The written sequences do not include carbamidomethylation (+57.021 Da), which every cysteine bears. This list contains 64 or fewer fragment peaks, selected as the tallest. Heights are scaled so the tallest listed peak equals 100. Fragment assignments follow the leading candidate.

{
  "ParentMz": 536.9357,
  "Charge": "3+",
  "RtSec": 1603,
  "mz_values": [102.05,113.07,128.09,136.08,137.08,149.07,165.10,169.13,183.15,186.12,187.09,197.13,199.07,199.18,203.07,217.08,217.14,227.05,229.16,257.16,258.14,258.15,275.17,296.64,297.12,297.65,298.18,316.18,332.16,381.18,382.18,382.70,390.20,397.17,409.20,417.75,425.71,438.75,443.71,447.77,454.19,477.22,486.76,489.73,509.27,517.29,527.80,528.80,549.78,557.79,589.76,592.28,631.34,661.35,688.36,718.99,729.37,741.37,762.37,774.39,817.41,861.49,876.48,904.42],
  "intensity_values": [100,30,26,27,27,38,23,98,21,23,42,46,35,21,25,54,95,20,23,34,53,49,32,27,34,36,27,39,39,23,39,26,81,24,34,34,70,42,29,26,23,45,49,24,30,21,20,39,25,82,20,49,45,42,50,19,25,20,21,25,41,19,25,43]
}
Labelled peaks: y2 275.17, y3 390.20, y5 631.34, y5^2 316.18, y6 688.36, y7 817.41, y7^2 409.20, y8 904.42, y9^2 509.27, y10^2 557.79, b3 332.16, b5 592.28, y2-H2O 257.16, y2-NH3 258.14, y3-NH3^2 187.09, b4-H2O 477.22, b7-H2O 774.39, a2 217.14, Imm-E 102.05, Imm-Y 136.08
Call: LMSYPLSEGQLDQK, very strong, 99%
Theoretical neutral mass: 1607.7865 Da | Bonds covered: 9 of 13 | Protein match: Liver carboxylesterase 1 (CES1, P23141) | Precursor neutral mass: 1607.785 Da | Specificity: one end was not made by the enzyme | Order not fixed by the main ion series: L1-S3, Q10-L11, Q13-K14

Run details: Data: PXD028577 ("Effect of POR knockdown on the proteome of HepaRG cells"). Biological source: Homo sapiens. Conditions of this sample: strain: HepaRG; material: differentiated HepaRG cells; genotype: vector control. Enzymatic digestion was performed using trypsin. MS/MS acquired on 6550 iFunnel Q-TOF LC/MS.